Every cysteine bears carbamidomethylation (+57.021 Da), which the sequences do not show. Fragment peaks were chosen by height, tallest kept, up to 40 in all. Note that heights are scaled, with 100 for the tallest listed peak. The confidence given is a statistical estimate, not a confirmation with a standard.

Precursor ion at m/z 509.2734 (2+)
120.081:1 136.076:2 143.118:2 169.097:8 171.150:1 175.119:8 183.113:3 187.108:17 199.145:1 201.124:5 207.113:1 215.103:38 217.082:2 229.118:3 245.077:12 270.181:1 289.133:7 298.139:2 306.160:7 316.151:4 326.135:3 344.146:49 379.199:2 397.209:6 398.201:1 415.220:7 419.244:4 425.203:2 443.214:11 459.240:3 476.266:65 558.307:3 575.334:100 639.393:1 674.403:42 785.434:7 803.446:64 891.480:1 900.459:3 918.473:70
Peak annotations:
175.119 → y1+
306.160 → y2+
419.244 → y3+
476.266 → y4+
575.334 → y5+
674.403 → y6+
803.446 → y7+
918.473 → y8+
215.103 → b2+
344.146 → b3+
443.214 → b4+
289.133 → y2-NH3+
459.240 → y4-NH3+
558.307 → y5-NH3+
785.434 → y7-H2O+
900.459 → y8-H2O+
326.135 → b3-H2O+
425.203 → b4-H2O+
187.108 → a2+
316.151 → a3+
415.220 → a4+
171.150 → internal VV-CO
199.145 → internal VV
201.124 → internal EV-CO
217.082 → internal DE-CO
229.118 → internal EV
245.077 → internal DE
270.181 → internal VGI
Possible identities:
* VDEVVGIMR (0.99)
Modifications: none
Chemical formula: C43H76N12O14S
Monoisotopic mass: 1016.5325 Da
Explained intensity: 95%
Bond coverage: 8 of 8
Measured neutral mass: 1016.532 Da
Order not fixed by the main ion series: none

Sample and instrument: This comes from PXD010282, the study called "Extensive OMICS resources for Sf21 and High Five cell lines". Species in the dataset: Spodoptera frugiperda and Trichoplusia ni. Sample conditions: strain: High Five; material: cells; extract: tryptic peptides, high pH reversed-phase prefractionated; method: MaxQuant Andromeda peak list, HCD FTMS. The sample was digested using trypsin. The peak lists were processed by MaxQuant, which moves fragments of known charge to their 1+ m/z.